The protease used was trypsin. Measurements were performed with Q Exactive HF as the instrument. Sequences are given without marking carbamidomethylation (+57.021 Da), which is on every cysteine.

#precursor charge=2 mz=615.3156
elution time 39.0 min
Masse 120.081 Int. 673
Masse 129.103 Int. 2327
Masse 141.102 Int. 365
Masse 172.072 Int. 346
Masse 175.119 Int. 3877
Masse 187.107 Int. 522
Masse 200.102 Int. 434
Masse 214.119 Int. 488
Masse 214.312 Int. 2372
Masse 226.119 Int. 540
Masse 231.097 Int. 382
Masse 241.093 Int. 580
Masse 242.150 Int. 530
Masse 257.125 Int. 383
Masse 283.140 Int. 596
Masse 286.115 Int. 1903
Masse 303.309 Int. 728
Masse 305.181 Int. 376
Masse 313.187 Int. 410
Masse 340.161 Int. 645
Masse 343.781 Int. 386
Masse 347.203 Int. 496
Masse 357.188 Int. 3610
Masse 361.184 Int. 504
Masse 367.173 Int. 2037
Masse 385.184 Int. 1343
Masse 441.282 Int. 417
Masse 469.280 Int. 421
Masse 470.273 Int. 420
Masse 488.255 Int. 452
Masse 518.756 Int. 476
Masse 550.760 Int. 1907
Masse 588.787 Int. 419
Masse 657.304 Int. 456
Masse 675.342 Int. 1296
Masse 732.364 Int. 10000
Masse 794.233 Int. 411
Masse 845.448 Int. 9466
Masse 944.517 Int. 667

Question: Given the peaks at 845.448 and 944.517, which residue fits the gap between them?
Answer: For a gap of 99.069, the match is valine (V), with residue mass 99.068.

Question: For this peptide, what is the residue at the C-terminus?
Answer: Arginine, i.e. R.

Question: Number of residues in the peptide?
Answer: Number of residues: 14.

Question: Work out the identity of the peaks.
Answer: 172.072 is b3, 175.119 is y1, 200.102 is AQ internal, 214.119 is GGV internal, 231.097 is ET internal, 242.150 is IGA internal, 257.125 is GAQ internal, 286.115 is b5, 347.203 is y3, 357.188 is a6, 367.173 is b6-18, 385.184 is b6, 675.342 is y6, 732.364 is y7, 845.448 is y8, 944.517 is y9

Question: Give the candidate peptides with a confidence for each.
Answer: GGGGGVIGAQETAR
Match probability: 0.99

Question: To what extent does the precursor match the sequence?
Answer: We calculate m/z 615.3153, so the error is +0.5 ppm.

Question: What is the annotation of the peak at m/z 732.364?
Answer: You are looking at y7 at m/z 732.364, which corresponds to the last 7 residues (GAQETAR), charge 1+.

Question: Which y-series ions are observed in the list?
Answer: y1, y3, y6, y7, y8 and y9.